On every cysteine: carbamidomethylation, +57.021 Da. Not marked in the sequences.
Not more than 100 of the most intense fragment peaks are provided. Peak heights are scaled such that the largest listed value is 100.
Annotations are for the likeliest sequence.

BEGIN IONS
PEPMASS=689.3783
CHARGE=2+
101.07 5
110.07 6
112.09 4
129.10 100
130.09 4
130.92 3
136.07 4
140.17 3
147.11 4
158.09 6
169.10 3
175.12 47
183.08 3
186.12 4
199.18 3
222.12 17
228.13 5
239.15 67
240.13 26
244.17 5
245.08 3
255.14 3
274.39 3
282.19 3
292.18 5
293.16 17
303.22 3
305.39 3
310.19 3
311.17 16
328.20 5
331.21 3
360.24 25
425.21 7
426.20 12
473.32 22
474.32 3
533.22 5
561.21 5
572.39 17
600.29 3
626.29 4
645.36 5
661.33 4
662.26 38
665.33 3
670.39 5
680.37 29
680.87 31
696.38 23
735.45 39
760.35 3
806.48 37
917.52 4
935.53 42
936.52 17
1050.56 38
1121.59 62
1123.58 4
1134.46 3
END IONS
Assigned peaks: a1 at 101.07 | immonium R-NH3 at 112.09 | immonium Y at 136.07 | y1-NH3 at 158.09 | y1 at 175.12 | int GK at 186.12 | b2-H2O at 239.15 | b2-NH3 at 240.13 | int DE at 245.08 | y2 at 303.22 | b3-H2O at 310.19 | b3-NH3 at 311.17 | b3 at 328.20 | y3 at 360.24 | b4-H2O at 425.21 | b4-NH3 at 426.20 | y4 at 473.32 | y5 at 572.39 | b6-NH3 at 626.29 | prec-H2O++ at 680.37 | prec-NH3++ at 680.87 | y6 at 735.45 | y7 at 806.48 | y8-H2O at 917.52 | y8 at 935.53 | y9 at 1050.56 | y10 at 1121.59
Best hit: QKADEAYVIGKR
Conf.: secure, 99%
Alternatives: none close
Modifications: none
Backbone bonds with an ion: 10 of 11
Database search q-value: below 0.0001
Organism: Neurospora crassa
Neutral mass: 1376.742 Da
Order taken from the database: Q1-K2

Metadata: The sample originates from Neurospora crassa. The sample: strain: FGSC 2489; genotype: wild type; medium: Vogel's salts, pre-grown on 2% sucrose; treatment: D-galacturonic acid + L-rhamnose; dose: 1 mM each; time: 2 minute. The protease here was trypsin. Acquisition instrument: Q Exactive.